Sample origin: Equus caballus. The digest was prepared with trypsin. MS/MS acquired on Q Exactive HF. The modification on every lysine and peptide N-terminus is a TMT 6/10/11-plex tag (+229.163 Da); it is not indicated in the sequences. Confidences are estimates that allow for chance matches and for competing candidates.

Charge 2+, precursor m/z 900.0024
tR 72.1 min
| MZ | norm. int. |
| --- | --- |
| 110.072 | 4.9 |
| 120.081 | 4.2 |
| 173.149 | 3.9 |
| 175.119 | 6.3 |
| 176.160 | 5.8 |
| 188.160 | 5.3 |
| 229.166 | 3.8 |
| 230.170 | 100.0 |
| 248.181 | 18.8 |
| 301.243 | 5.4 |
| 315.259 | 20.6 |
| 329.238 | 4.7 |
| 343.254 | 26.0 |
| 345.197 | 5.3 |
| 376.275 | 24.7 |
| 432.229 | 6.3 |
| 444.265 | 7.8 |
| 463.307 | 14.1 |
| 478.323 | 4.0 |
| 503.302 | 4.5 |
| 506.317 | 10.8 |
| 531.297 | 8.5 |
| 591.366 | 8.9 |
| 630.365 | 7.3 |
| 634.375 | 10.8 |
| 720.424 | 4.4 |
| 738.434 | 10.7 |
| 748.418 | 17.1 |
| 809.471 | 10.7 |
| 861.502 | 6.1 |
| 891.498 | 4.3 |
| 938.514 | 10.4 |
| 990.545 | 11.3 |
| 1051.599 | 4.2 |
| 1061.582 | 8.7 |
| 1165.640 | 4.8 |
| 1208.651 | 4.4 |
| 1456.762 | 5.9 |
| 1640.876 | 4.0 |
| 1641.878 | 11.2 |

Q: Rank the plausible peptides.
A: IYQNIEAFQSK
Reliability: high, 99%

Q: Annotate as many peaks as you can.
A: 230.170 tag ion; 343.254 b1; 376.275 y1; 315.259 a1; 748.418 b4; 463.307 y2; 990.545 b6; 634.375 b3; 506.317 b2; 809.471 y5; 738.434 y4; 938.514 y6; 591.366 y3; 1061.582 b7; 861.502 b5; 1456.762 y10; 1165.640 y8; 720.424 y4-H2O; 1208.651 b8; 891.498 p-NH3^2; 1051.599 y7; 120.081 Imm-F; 478.323 a2

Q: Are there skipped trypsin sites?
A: Missed sites: 0.

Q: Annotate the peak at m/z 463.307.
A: The annotation at m/z 463.307 is y2, which stands for the last 2 residues (SK), charge 1+.

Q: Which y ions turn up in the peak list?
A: y1, y2, y3, y4, y5, y6, y7, y8 and y10.